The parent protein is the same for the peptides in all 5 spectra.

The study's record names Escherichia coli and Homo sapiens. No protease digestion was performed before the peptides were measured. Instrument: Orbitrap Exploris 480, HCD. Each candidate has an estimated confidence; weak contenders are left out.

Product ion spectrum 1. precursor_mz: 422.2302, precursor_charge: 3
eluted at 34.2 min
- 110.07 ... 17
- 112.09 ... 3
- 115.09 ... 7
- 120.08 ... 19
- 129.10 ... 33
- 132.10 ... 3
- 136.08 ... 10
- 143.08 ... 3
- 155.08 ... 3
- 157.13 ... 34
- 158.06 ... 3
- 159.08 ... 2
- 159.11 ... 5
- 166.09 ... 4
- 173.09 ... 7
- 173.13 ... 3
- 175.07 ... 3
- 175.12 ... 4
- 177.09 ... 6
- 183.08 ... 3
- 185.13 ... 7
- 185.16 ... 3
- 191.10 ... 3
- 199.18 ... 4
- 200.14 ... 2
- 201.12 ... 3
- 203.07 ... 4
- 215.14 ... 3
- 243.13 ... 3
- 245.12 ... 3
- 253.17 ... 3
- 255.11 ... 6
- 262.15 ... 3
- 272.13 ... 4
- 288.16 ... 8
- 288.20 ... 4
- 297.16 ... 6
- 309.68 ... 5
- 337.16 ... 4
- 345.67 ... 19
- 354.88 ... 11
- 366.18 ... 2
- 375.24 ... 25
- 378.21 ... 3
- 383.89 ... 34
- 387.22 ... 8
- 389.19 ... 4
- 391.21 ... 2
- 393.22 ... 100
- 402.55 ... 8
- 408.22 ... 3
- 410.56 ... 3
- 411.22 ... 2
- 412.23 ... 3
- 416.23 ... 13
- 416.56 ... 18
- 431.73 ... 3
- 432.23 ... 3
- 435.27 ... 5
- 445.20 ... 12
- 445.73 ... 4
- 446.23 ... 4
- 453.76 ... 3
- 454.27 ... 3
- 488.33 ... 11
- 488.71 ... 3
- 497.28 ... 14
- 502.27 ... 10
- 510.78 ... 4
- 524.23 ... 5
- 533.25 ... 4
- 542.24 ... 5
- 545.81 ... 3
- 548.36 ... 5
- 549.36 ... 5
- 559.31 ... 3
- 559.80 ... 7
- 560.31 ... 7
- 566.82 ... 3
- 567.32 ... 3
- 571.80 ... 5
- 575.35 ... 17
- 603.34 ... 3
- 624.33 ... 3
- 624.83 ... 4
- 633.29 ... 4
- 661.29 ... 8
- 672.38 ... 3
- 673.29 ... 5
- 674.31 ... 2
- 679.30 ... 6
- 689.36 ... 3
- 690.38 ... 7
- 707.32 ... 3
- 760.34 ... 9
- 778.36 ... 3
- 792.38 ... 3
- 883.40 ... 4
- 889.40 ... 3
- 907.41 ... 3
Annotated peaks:
- 383.89: y9(3+)
- 375.24: y3
- 345.67: b5(2+)
- 120.08: imm F
- 416.56: precursor-17(3+)
- 575.35: y5
- 497.28: y8(2+)
- 416.23: precursor-18(3+)
- 502.27: b8(2+)
- 760.34: b6-17
- 288.16: b4(2+)
- 690.38: y6
- 255.11: b2-17
- 571.80: b9-17(2+)
- 446.23: b7(2+)+i
- 445.73: b7(2+)
- 389.19: b6(2+)
- 272.13: b2
- 337.16: b5-17(2+)
- 566.82: y9-17(2+)
- 112.09: imm R-17
- 262.15: y2
- 245.12: y2-17
- 391.21: a3
Call: DRFRDSILRS
Confidence: 99%

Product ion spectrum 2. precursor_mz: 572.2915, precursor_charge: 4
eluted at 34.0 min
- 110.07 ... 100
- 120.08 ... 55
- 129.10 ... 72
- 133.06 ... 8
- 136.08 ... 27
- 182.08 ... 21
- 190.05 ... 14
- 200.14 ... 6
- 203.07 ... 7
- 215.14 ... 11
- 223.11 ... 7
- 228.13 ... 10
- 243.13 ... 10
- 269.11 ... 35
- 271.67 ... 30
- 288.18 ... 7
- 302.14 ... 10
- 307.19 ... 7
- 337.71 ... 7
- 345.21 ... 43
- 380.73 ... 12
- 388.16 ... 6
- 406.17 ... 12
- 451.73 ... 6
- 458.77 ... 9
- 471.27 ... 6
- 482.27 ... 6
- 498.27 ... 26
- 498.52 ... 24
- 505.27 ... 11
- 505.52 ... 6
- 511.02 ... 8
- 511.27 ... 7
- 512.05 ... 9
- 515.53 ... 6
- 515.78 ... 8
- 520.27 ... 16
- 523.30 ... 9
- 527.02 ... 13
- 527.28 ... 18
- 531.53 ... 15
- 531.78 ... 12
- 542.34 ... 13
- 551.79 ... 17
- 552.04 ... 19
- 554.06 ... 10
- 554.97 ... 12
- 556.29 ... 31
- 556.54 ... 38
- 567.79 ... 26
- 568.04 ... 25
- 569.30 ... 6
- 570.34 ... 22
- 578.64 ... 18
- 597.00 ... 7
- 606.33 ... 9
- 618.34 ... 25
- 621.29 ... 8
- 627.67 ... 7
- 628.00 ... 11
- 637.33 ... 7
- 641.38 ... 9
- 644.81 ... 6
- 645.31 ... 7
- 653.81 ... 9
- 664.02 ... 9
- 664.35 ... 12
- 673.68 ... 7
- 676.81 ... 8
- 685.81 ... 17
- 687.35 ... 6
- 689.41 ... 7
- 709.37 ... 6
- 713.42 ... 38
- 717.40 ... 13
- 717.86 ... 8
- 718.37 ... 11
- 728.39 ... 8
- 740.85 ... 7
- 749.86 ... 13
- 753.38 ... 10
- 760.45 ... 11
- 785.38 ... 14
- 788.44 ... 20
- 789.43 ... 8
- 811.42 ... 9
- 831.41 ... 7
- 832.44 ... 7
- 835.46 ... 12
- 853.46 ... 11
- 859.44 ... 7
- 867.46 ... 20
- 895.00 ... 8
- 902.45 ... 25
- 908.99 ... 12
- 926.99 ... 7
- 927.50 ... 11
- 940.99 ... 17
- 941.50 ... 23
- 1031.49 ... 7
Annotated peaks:
- 110.07: imm H
- 120.08: imm F
- 556.54: precursor-64(4+)+i
- 269.11: y2
- 556.29: precursor-64(4+)
- 136.08: imm Y
- 567.79: precursor-18(4+)
- 568.04: precursor-17(4+)
- 941.50: b17(2+)+i
- 570.34: b5
- 182.08: y1
- 867.46: b16(2+)
- 788.44: b7
- 578.64: b16(3+)
- 685.81: y12(2+)
- 940.99: b17(2+)
- 785.38: y14(2+)
- 749.86: y13(2+)
- 717.40: b6
- 542.34: a5
- 554.97: b15(3+)
- 628.00: b17(3+)+i
- 753.38: y14-64(2+)
- 458.77: b8(2+)
- 523.30: b9(2+)
- 653.81: y12-64(2+)
- 717.86: y13-64(2+)
- 621.29: y11(2+)
- 676.81: y12-18(2+)
- 689.41: a6
- 627.67: b17(3+)
- 740.85: y13-18(2+)
- 388.16: y3-18
Call: RKEGVFAKEVRTGGM[+15.9949]AFHSY
Confidence: 99%

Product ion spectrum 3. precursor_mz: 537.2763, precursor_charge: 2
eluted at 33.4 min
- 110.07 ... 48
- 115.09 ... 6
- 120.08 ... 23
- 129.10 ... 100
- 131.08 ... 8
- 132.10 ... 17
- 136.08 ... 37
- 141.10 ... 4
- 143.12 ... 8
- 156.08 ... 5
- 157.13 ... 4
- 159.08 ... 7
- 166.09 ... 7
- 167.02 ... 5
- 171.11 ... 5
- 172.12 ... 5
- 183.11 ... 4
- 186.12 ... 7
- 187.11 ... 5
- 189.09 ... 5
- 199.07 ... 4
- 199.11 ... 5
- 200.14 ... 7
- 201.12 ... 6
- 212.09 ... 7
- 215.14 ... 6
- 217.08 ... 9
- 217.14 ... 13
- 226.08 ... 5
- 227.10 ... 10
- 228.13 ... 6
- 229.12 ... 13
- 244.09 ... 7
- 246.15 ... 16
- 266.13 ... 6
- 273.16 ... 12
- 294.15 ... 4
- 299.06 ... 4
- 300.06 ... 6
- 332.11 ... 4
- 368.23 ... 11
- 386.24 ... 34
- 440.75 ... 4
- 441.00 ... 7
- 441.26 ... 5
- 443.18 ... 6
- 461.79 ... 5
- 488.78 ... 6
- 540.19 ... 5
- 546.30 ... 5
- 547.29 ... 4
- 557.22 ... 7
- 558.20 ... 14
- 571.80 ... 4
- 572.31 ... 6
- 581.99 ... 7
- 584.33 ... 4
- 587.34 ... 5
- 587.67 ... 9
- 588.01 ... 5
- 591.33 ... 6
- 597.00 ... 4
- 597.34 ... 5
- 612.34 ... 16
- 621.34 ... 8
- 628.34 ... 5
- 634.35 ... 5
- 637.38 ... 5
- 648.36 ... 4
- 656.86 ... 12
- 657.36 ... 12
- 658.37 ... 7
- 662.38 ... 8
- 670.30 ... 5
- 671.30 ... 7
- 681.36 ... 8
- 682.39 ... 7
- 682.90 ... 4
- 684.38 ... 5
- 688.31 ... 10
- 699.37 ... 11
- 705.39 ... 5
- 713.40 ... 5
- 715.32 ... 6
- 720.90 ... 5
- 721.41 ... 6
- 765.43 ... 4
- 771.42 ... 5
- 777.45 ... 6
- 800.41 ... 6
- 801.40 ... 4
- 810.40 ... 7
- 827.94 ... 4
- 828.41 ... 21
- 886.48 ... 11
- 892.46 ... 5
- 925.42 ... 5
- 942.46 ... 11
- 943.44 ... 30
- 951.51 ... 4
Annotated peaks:
- 386.24: b4
- 828.41: b8
- 132.10: y1
- 612.34: b6
- 246.15: y2
- 229.12: y2-17
- 273.16: b3
- 942.46: b9
- 368.23: b4-18
- 699.37: b7
- 688.31: y6
- 681.36: b7-18
- 810.40: b8-18
- 557.22: internal PESEN
- 671.30: y6-17
- 443.18: internal PESE
- 228.13: y2-18
- 925.42: b9-17
- 801.40: y7
Call: SGKLPESENL
Confidence: 99%

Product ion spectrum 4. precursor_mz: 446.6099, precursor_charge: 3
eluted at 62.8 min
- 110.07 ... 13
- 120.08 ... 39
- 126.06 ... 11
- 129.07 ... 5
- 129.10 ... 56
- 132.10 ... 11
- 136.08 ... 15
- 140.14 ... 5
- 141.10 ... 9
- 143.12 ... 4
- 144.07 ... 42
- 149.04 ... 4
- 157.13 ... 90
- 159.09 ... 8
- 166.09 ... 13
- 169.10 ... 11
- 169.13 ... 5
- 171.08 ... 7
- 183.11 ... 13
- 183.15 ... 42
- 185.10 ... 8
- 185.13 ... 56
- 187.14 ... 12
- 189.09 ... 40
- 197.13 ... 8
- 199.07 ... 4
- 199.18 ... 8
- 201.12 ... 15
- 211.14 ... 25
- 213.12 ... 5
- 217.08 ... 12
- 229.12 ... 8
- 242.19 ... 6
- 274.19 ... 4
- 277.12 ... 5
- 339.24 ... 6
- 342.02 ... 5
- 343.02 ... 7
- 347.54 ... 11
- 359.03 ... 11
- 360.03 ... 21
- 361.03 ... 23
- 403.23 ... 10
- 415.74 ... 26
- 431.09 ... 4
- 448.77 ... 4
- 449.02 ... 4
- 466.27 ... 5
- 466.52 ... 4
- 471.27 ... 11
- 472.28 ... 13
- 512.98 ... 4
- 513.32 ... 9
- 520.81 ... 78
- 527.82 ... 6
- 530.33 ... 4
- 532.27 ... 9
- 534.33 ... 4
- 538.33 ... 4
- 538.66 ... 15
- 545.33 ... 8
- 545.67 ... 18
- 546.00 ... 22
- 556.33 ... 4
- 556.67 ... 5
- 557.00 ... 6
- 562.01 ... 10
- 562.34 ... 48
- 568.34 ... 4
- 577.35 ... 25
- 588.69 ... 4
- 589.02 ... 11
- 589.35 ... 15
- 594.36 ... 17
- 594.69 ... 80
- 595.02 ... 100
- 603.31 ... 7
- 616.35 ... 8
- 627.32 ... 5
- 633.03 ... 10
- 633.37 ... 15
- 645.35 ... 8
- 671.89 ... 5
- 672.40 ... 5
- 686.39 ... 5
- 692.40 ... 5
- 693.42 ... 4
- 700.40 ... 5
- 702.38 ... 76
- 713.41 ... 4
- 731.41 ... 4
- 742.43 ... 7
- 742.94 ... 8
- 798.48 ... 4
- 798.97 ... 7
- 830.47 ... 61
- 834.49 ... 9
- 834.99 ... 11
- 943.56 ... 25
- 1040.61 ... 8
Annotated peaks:
- 157.13: a2
- 520.81: y9(2+)
- 702.38: y6
- 830.47: y7
- 185.13: b2
- 415.74: y7(2+)
- 943.56: y8
- 577.35: y10(2+)
- 472.28: y8(2+)
- 347.54: y9(3+)
- 403.23: y3
- 532.27: y4
- 645.35: y5
- 1040.61: y9
- 339.24: internal PLK
- 274.19: y2
- 568.34: y10-18(2+)
Call: ALLPLKGLEERV
Confidence: 99%

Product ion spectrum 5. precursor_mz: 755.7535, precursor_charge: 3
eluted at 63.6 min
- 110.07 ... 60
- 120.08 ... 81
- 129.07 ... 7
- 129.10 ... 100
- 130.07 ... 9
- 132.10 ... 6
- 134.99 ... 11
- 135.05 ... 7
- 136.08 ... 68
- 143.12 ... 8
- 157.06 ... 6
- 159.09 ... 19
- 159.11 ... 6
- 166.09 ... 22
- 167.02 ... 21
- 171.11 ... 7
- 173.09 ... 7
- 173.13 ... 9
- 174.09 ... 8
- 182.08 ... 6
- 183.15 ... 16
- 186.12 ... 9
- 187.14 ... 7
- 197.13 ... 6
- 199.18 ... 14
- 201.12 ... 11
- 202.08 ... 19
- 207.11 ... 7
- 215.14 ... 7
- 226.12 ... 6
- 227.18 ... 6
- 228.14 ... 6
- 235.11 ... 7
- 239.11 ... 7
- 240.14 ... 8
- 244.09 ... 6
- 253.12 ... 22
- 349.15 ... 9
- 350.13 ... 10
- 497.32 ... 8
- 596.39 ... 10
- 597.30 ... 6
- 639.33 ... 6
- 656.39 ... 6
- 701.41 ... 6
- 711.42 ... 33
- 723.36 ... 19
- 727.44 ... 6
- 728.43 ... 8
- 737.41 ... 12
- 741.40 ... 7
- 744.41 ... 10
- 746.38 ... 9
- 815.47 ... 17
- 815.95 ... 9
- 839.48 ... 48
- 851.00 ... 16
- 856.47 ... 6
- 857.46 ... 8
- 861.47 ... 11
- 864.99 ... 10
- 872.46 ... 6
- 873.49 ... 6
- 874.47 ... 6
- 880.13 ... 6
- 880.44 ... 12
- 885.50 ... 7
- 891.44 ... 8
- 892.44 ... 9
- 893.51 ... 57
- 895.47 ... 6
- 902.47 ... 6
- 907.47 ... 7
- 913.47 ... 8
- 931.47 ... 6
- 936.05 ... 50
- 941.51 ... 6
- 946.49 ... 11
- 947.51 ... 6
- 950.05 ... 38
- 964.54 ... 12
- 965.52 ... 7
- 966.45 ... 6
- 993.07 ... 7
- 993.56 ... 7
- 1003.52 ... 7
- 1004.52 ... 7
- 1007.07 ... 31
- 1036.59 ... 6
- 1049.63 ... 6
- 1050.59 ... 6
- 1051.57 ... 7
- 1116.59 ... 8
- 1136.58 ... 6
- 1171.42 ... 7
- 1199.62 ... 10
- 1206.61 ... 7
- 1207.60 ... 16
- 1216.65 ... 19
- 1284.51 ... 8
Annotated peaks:
- 120.08: imm F
- 893.51: b17(2+)
- 839.48: b7
- 950.05: b18(2+)
- 711.42: b6
- 1007.07: b19(2+)
- 166.09: y1
- 253.12: y2
- 1216.65: y12
- 815.47: b15(2+)
- 1199.62: y12-17
- 596.39: b5
- 864.99: b16(2+)
- 350.13: y3-17
- 349.15: y3-18
- 497.32: b4
- 235.11: y2-18
- 1050.59: b20(2+)
- 1049.63: b9
Call: RLQVVDQPLPVRGGNVGINSF
Confidence: 99%

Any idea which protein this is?
Fatty acid synthase (FASN, P49327, Homo sapiens).